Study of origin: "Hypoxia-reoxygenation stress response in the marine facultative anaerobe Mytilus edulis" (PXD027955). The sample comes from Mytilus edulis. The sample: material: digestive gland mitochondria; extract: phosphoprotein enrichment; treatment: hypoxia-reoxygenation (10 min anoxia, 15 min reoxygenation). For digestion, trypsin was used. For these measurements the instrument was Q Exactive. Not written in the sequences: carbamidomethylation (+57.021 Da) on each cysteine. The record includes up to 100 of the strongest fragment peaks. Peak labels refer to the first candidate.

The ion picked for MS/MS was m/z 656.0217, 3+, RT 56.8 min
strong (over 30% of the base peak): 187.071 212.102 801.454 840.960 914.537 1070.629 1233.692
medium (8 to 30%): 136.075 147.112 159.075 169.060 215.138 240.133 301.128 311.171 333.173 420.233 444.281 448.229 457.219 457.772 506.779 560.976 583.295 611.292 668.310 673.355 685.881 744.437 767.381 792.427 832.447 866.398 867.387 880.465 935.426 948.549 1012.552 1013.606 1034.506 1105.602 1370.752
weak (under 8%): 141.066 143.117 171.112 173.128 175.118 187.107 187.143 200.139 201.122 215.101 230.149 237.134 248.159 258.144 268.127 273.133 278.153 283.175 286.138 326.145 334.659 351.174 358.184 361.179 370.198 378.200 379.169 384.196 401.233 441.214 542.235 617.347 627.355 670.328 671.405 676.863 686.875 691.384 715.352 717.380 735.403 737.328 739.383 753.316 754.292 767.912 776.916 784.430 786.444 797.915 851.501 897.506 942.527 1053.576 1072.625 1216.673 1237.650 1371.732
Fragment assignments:
- 147.112: y(1) +K
- 248.159: y(2) +T
- 444.281: y(4) +PV
- 744.437: y(7) +SGR
- 801.454: y(8) +G
- 401.233: y(8)^2
- 914.537: y(9) +I
- 457.772: y(9)^2
- 1013.606: y(10) +V
- 1070.629: y(11) +G
- 1233.692: y(12) +Y
- 617.347: y(12)^2
- 1370.752: y(13) +H
- 685.881: y(13)^2
- 735.403: y(14)^2 +V
- 792.427: y(15)^2 +N
- 840.960: y(16)^2 +P
- 560.976: y(16)^3
- 187.071: b(2) +EG
- 286.138: b(3) +V
- 583.295: b(11)^2
- 230.149: y(2)-H2O
- 784.430: y(8)-NH3
- 897.506: y(9)-NH3
- 1216.673: y(12)-NH3
- 676.863: y(13)-H2O^2
- 832.447: y(16)-NH3^2
- 169.060: b(2)-H2O
- 268.127: b(3)-H2O
- 715.352: b(7)-H2O
- 358.184: b(7)-H2O^2
- 935.426: b(9)-H2O
- 1034.506: b(10)-H2O
- 159.075: a(2)
- 258.144: a(3)
- 143.117: internal IG-CO
- 171.112: internal IG
- 173.128: internal VT-CO
- 201.122: internal VT
- 212.102: internal PN
- 237.134: internal VH
- 273.133: internal HY-CO
- 301.128: internal HY
- 311.171: internal VPN
- 351.174: internal NVH
- 448.229: internal PNVH
- 457.219: internal VHYG
- 611.292: internal PNVHY
- 668.310: internal PNVHYG
- 136.075: imm(Y)
Best match: EGVPNVHYGVIGSGRPVTK
ID confidence: secure, 99%
Formula: C87H140N26O26
Calculated monoisotopic mass: 1965.0432 Da
Matched intensity: 71%
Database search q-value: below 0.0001
Precursor neutral mass: 1965.043 Da